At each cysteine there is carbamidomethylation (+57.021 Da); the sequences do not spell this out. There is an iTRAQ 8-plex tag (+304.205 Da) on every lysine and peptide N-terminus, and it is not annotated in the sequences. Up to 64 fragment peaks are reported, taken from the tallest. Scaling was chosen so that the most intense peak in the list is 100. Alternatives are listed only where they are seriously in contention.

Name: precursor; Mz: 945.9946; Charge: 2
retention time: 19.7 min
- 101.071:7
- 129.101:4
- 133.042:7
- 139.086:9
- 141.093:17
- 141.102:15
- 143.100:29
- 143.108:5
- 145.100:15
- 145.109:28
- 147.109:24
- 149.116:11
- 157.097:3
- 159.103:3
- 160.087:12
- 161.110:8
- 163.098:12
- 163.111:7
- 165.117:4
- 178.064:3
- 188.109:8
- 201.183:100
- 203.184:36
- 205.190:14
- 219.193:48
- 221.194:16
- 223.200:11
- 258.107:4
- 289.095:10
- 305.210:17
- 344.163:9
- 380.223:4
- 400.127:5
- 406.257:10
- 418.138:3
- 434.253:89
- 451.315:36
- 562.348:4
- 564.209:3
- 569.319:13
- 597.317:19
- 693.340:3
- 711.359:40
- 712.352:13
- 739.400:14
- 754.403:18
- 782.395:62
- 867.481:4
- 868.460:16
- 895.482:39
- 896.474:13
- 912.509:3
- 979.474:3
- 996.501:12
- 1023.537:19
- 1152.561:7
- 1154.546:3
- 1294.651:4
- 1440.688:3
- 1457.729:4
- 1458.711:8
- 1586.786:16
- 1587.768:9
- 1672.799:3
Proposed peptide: EYNAIQECQK (prob. 0.99)
PTMs: only the fixed ones | Molecular formula: C67[13C]14H131N21[15N]2O26S | Theoretical neutral mass: 1889.9767 Da | Precursor error: -1.1 ppm | Share of listed intensity explained: 43% | Bonds covered: 8 of 9 | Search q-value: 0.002 | Source protein: Small ribosomal subunit protein uS2 (rpsB, B0JTL2) | Residues: 169-178 | Organism: Microcystis aeruginosa | Order taken from the database: C8-Q9
Annotated peaks:
mz,ion
451.32,y1 +K
739.40,y3 +CQ
996.50,y5 +QE
1294.65,y8 +NAI
1457.73,y9 +Y
434.25,b1 +E
597.32,b2 +Y
711.36,b3 +N
782.40,b4 +A
895.48,b5 +I
1023.54,b6 +Q
562.35,y2-NH3
979.47,y5-NH3
693.34,b3-H2O
406.26,a1
569.32,a2
754.40,a4
867.48,a5
400.13,internal-QEC-H2O
418.14,internal-QEC
101.07,Imm-Q
133.04,Imm-C(cam)
305.21,cleaved tag

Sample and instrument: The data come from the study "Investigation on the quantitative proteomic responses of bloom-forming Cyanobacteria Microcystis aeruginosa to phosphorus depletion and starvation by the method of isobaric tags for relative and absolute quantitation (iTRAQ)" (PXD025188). Sample organism: Microcystis aeruginosa. Sample details: strain: FACHB-905; material: cells; medium: BG-11 with varied phosphorus; time: 7 days; mixed conditions: phosphorus 5.4 mg/L (2 replicates), 0.054 mg/L (3 replicates), 0 mg/L (3 replicates); fraction: SCX fraction 8. Proteins were cut into peptides with trypsin. The instrument was Q Exactive HF, and the fragmentation method was HCD.